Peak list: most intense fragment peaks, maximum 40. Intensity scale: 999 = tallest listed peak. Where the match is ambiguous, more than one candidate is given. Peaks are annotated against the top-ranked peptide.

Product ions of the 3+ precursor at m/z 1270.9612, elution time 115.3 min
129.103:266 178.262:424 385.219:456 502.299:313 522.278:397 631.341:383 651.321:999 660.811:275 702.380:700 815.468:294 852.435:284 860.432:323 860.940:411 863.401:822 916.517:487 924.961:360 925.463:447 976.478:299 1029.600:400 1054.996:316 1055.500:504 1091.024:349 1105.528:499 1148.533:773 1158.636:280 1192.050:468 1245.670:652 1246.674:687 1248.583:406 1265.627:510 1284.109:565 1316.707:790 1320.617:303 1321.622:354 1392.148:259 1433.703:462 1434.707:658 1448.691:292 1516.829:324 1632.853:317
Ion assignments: 502.299 is y4+, 631.341 is y5+ +E, 702.380 is y6+ +A, 815.468 is y7+ +L, 916.517 is y8+ +T, 1029.600 is y9+ +L, 1158.636 is y10+ +E, 1245.670 is y11+ +S, 1316.707 is y12+ +A, 1516.829 is y14+ +SL, 385.219 is b3+ +LRD, 522.278 is b4+ +H, 651.321 is b5+ +E, 863.401 is b7+ +PD, 976.478 is b8+ +L, 1105.528 is b9+ +E, 1320.617 is b11+ +SQ, 660.811 is b11++, 1433.703 is b12+ +I, 860.432 is b15++ +SKA, 924.961 is b16++ +E, 1054.996 is b18++ +ME, 129.103 is y1-H2O+, 860.940 is b15++ M+1, 925.463 is b16++ M+1, 1055.500 is b18++ M+1, 1246.674 is y11+ M+1, 1321.622 is b11+ M+1, 1434.707 is b12+ M+1
Call: LRDHEPDLESQISKAEMEADSLASELTLAEQQVK - 99%
Modified residues: none | Elemental formula: C160H264N44O61S | Calculated mass: 3809.8629 Da | Intensity explained: 74% | Bonds covered: 21 of 33 | Protein match: Structural maintenance of chromosomes protein 4 (SMC4, Q12267) | Measured neutral mass: 3809.862 Da

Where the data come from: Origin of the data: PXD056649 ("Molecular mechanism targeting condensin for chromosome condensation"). The sample was obtained from Saccharomyces cerevisiae. Recorded for this sample: material: recombinant full-length Sgo1 with condensin holo-complex; treatment: BS3 crosslinking; extract: gel band, GluC then trypsin digest. The proteins underwent trypsin digestion. Tandem mass spectra were obtained on Orbitrap Fusion Lumos.